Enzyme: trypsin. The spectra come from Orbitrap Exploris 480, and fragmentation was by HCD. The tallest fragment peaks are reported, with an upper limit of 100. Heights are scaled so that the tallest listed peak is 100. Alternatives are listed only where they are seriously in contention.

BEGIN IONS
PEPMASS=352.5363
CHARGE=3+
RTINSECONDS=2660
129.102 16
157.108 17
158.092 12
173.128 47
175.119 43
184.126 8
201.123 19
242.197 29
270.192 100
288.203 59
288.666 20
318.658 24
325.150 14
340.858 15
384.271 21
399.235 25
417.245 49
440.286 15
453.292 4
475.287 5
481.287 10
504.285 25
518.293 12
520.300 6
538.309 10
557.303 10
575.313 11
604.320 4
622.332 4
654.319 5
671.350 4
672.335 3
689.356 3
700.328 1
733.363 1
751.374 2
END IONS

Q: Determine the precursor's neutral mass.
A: M = (m/z − 1.00728) × 3 = 1054.587 Da.

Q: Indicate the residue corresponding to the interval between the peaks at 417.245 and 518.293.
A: The peaks are 101.048 apart, matching threonine (T) with residue mass 101.048.

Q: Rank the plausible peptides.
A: RLPNGTELR (99%)

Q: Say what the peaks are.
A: 175.119 (y1) | 288.203 (y2) | 417.245 (y3) | 518.293 (y4) | 575.313 (y5) | 689.356 (y6) | 270.192 (b2) | 184.126 (b3^2+) | 481.287 (b4) | 538.309 (b5) | 157.108 (y1-18) | 158.092 (y1-17) | 399.235 (y3-18) | 557.303 (y5-18) | 671.350 (y6-18) | 672.335 (y6-17) | 520.300 (b5-18) | 622.332 (b6-17) | 751.374 (b7-17) | 242.197 (a2) | 453.292 (a4)

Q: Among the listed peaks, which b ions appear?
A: b2, b3, b4 and b5.